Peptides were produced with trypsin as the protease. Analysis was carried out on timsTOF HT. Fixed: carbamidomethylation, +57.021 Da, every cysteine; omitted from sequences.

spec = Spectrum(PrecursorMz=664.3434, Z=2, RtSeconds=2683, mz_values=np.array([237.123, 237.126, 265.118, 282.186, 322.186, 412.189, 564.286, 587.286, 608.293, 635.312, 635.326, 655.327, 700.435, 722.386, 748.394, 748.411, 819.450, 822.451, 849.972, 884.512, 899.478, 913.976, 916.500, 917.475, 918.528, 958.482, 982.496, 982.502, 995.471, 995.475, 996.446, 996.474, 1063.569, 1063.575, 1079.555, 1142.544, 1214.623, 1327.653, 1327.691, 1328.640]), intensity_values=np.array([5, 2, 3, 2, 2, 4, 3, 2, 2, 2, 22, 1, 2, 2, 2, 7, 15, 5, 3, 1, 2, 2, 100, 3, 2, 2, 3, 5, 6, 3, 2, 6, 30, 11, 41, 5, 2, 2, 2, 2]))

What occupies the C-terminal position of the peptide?
R (arginine).

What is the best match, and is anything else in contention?
TYFPAIAQNFR
Match probability: 99%

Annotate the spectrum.
y2 at 322.19, y4 at 564.29, y5 at 635.33, y6 at 748.41, y7 at 819.45, y8 at 916.50, y9 at 1063.57, b2 at 265.12, b3 at 412.19, y8-NH3 at 899.48, a2 at 237.12, p-H2O++ at 655.33

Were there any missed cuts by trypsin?
No missed sites.

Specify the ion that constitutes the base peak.
The peak at m/z 916.500 is the ion y8, which here means the last 8 residues (PAIAQNFR), charge 1+.

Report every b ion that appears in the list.
b2 and b3.

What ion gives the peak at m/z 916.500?
Assignment for m/z 916.500: y8, i.e. the last 8 residues (PAIAQNFR), charge 1+.